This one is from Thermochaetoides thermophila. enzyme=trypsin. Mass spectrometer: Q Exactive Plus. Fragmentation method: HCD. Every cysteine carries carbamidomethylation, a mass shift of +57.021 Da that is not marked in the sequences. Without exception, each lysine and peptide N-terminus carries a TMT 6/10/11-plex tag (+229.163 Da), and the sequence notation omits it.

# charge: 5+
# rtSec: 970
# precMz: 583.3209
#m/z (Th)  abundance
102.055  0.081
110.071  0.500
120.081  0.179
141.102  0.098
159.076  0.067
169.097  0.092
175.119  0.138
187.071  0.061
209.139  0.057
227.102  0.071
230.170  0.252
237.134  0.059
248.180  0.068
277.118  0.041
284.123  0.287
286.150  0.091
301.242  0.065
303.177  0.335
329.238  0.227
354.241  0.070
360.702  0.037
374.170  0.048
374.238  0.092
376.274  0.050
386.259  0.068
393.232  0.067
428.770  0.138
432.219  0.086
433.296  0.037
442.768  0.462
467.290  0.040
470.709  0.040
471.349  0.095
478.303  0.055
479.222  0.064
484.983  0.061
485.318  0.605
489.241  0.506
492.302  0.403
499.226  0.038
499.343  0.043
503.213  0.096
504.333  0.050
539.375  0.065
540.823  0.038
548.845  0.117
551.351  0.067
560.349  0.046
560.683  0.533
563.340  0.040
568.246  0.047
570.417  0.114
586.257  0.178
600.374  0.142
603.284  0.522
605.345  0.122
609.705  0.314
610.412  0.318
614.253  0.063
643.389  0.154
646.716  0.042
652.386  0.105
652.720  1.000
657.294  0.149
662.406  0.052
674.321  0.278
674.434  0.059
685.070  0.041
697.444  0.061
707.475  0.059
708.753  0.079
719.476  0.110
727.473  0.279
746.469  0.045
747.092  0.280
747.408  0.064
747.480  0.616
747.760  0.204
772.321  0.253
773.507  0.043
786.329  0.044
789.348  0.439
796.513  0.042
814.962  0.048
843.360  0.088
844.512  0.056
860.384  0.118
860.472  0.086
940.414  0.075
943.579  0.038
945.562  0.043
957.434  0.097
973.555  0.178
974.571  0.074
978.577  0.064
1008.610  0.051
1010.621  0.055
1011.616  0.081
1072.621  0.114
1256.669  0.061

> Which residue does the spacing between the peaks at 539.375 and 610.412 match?
The gap comes to 71.037. The residue that fits is alanine (A), residue mass 71.037.

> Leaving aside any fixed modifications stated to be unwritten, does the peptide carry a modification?
No.

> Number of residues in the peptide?
Residues: 22.

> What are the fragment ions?
y1 +R: 175.12
y2 +Q: 303.18
y3 +E: 432.22
y4 +G: 489.24
y5 +N: 603.28
y6 +A: 674.32
y7 +D: 789.35
y8 +A: 860.38
y9 +P: 957.43
y9(2+): 479.22
b1 +V: 329.24
b3 +PI: 539.38
b4 +A: 610.41
b5(2+) +H: 374.24
b6(2+) +H: 442.77
b7(2+) +V: 492.30
b8(2+) +I: 548.85
b9(2+) +K: 727.47
b9(3+): 485.32
b11(3+) +PE: 560.68
b12(3+) +F: 609.71
b13(2+) +E: 978.58
b13(3+): 652.72
b14(3+) +P: 685.07
b15(3+) +A: 708.75
b16(3+) +D: 747.09
y2-17: 286.15
y5-17: 586.26
y6-17: 657.29
y7-17: 772.32
y8-17: 843.36
y9-17: 940.41
y9-17(2+): 470.71
a1: 301.24
internal PA-28: 141.10
internal AD-28: 159.08
internal PA: 169.10
internal AD: 187.07
internal HV-28: 209.14
internal PE: 227.10
internal HV: 237.13
internal EF: 277.12
internal PAD: 284.12
internal PEF: 374.17
internal IK: 471.35
internal PEFE: 503.21
internal VIK: 570.42
internal IKPE: 697.44
internal HVIK: 707.48
imm(E): 102.06
imm(H): 110.07
imm(F): 120.08
intact tag: 230.17

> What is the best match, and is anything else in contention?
{"VPIAHHVIKPEFEPADANGEQR": "99%"}

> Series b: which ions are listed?
b1, b3, b4, b5, b6, b7, b8, b9, b11, b12, b13, b14, b15 and b16.

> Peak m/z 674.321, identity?
You are looking at y6 at m/z 674.321, which corresponds to the last 6 residues (ANGEQR), charge 1+.